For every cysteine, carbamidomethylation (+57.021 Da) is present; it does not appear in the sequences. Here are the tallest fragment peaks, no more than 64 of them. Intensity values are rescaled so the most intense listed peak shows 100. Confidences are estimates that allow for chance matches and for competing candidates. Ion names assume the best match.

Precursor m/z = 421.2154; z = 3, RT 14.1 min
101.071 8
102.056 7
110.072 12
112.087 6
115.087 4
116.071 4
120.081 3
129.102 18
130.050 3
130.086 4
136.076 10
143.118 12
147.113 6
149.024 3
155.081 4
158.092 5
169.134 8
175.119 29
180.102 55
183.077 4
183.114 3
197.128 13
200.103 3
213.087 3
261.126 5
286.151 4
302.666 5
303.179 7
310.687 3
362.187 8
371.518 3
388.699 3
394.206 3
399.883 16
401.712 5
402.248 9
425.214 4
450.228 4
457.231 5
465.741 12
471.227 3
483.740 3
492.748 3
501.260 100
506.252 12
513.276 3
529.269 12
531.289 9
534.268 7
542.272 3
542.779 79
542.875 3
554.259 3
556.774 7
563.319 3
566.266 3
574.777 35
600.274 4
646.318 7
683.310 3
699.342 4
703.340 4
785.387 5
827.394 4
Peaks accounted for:
175.12,y_1 +R
303.18,y_2 +Q
402.25,y_3 +V
531.29,y_4 +E
646.32,y_5 +D
401.71,y_6^2 +R
465.74,y_7^2 +Q
501.26,y_8^2 +A
574.78,y_9^2 +M[Oxidation]
261.13,b_2 +LM[Oxidation]
158.09,y_1-NH3
286.15,y_2-NH3
513.28,y_4-H2O
785.39,y_6-NH3
457.23,y_7-NH3^2
492.75,y_8-NH3^2
542.78,y_9-CH4SO^2
566.27,y_9-NH3^2
197.13,b_2-CH4SO
471.23,b_8-H2O^2
399.88,precursor-CH4SO^3
101.07,imm(Q)
102.06,imm(E)
112.09,imm(R-NH3)
Call: LM[Oxidation]AQRDEVQR, near certain
Modifications: oxidation on M2 | Formula: C50H88N18O18S | Theoretical neutral mass: 1260.6245 Da | Precursor mass error: -0.1 ppm | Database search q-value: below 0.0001 | Measured neutral mass: 1260.624 Da | Order taken from the database: none

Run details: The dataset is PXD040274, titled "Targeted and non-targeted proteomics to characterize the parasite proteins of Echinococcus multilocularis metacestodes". The specimen is from Echinococcus multilocularis. The sample: material: metacestode vesicle tissue; method: nanoLC C18, Q Exactive, data-dependent label-free. Enzyme: trypsin. Fragmented by HCD.